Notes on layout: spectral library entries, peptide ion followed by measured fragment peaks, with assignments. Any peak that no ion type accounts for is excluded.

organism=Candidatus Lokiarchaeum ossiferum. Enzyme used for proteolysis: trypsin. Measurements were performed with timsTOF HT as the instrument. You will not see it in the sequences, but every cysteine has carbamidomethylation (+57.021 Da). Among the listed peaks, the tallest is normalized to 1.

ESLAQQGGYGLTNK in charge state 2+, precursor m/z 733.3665
809.417/1.000 [y8]
937.472/0.819 [y9]
617.315/0.545 [y12-NH3++ M+1]
1065.536/0.511 [y10]
616.818/0.480 [y12-NH3++]
695.370/0.360 [y6]
1136.579/0.331 [y11]
312.151/0.274 [b3-H2O]
362.201/0.266 [y3]
752.396/0.229 [y7]
724.365/0.218 [p-H2O++]
625.332/0.168 [y12++]
657.325/0.152 [b6]
383.190/0.130 [b4-H2O]
771.361/0.114 [b8]
511.250/0.113 [b5-H2O]
330.170/0.096 [b3]
1049.500/0.086 [y10-NH3 M+1]
532.312/0.085 [y5]
529.257/0.084 [b5]
919.449/0.075 [y9-H2O]
1048.501/0.073 [y10-NH3]
200.102/0.071 [int. AQ]
400.220/0.066 [int. SLAQ]
401.201/0.065 [b4]
920.435/0.065 [y9-NH3]
1302.596/0.063 [b13-NH3]
616.322/0.062 [y12-H2O++]
261.152/0.058 [y2]
Reliability: 0.99

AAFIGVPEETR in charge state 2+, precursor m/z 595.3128
787.394/1.000 [y7]
631.304/0.909 [y5]
587.303/0.342 [p-NH3++ M+1]
586.806/0.261 [p-NH3++]
730.376/0.166 [y6]
290.151/0.092 [b3]
460.252/0.088 [b5]
900.480/0.063 [y8]
432.261/0.051 [a5]
550.791/0.048 [y10-H2O++]
1047.548/0.035 [y9]
1030.525/0.032 [y9-NH3]
Reliability: 0.99

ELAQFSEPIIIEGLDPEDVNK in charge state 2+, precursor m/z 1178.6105
701.344/1.000 [y6]
805.372/0.837 [b7]
816.376/0.540 [y7]
589.297/0.494 [b5]
787.361/0.373 [b7-H2O]
1115.520/0.319 [y10]
424.216/0.241 [b4-H2O]
1551.822/0.223 [y14]
1241.682/0.207 [b11]
1341.690/0.206 [y12]
1228.618/0.163 [y11]
296.158/0.150 [b3-H2O]
571.285/0.131 [b5-H2O]
986.483/0.130 [y9]
1022.020/0.127 [y18++]
788.344/0.118 [b7-NH3]
676.331/0.115 [b6]
1015.512/0.098 [b9]
442.230/0.096 [b4]
1170.077/0.095 [p-NH3++]
Reliability: 0.99